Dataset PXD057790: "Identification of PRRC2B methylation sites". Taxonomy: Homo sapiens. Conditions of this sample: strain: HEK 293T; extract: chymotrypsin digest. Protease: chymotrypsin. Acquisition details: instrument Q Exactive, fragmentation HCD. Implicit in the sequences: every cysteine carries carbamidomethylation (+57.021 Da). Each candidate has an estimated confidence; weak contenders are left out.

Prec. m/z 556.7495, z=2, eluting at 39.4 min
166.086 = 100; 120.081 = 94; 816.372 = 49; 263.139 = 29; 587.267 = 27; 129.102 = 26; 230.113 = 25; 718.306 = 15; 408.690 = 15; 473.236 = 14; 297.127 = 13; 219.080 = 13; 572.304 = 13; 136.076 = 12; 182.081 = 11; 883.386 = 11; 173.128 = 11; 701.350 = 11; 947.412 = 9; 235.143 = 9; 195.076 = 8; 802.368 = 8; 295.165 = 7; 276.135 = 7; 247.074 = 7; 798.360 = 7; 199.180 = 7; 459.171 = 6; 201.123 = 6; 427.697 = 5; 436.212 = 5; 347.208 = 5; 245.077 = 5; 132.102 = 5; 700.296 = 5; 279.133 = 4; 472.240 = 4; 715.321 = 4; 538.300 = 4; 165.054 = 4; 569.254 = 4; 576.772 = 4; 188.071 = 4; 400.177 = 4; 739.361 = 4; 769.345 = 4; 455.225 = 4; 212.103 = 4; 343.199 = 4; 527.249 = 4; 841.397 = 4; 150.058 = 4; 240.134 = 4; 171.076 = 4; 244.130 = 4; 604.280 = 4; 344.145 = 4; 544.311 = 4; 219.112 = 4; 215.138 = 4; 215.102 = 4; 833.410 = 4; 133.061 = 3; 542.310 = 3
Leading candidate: TQKDVEDMF
Estimated probability: 99%
Modifications: none
Elemental formula: C47H73N11O18S
Theoretical neutral mass: 1111.4856 Da
Precursor mass error: -1.0 ppm
Intensity explained: 60%
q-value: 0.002
Source protein: ELAV-like protein 1 (ELAVL1, Q15717)
Species: Homo sapiens
Measured neutral mass: 1111.484 Da
Termini: one end was not made by the enzyme
Stretches of unproven order: T1-Q2, K3-D4
Peak identities:
* 120.081 = imm(F)
* 166.086 = y1
* 212.103 = b2-H2O
* 215.102 = int. DV
* 219.080 = int. DM-CO
* 230.113 = b2
* 244.130 = int. KD
* 245.077 = int. ED
* 247.074 = int. DM
* 297.127 = y2
* 343.199 = int. KDV
* 344.145 = int. DVE
* 400.177 = b7-NH3++
* 408.690 = b7++
* 455.225 = b4-H2O
* 459.171 = int. DVED
* 472.240 = int. KDVE
* 473.236 = b4
* 544.311 = a5
* 572.304 = b5
* 701.350 = b6
* 798.360 = b7-H2O
* 816.372 = b7
* 883.386 = y7
* 947.412 = b8